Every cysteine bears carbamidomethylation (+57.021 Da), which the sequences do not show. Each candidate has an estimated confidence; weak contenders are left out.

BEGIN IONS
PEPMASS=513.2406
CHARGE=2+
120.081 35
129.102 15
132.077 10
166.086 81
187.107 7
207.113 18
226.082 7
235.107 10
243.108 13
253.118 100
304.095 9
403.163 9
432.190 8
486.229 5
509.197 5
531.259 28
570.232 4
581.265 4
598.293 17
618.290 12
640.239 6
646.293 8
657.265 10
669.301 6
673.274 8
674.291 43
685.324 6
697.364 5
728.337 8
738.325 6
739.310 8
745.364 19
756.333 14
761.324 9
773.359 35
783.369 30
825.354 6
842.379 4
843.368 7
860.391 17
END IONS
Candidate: NQKDGMVSF - 99%
Modifications: none | Calculated monoisotopic mass: 1024.4648 Da | Error: +1.8 ppm | Share of listed intensity explained: 72% | Bonds covered: 5 of 8 | Protein match: COP9 signalosome complex subunit 3 (COPS3, Q9UNS2) | Observed mass: 1024.467 Da | Residues whose order the peaks leave open: N1-Q2, K3-D4, G5-M6
Explained peaks:
166.086 y(1) +F
253.118 y(2) +S
783.369 y(7)
243.108 b(2) +NQ
486.229 b(4) +KD
674.291 b(6) +GM
773.359 b(7) +V
860.391 b(8) +S
235.107 y(2)-H2O
226.082 b(2)-NH3
657.265 b(6)-NH3
756.333 b(7)-NH3
842.379 b(8)-H2O
843.368 b(8)-NH3
646.293 a(6)
745.364 a(7)
187.107 internal VS
304.095 internal DGM
403.163 internal DGMV
432.190 internal KDGM
120.081 Imm-F

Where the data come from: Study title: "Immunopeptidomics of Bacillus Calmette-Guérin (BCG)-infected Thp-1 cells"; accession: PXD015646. Recorded for this sample: organism: Homo sapiens infected with Mycobacterium bovis BCG; strain: THP-1; material: macrophage-like cells (PMA-differentiated); treatment: infection with BCG-GFP; extract: HLA class I-bound peptides (W6/32 immunoprecipitation); fraction: pooled odd HPLC fractions. The peptides were measured without protease digestion. Data were collected on Orbitrap Fusion Lumos.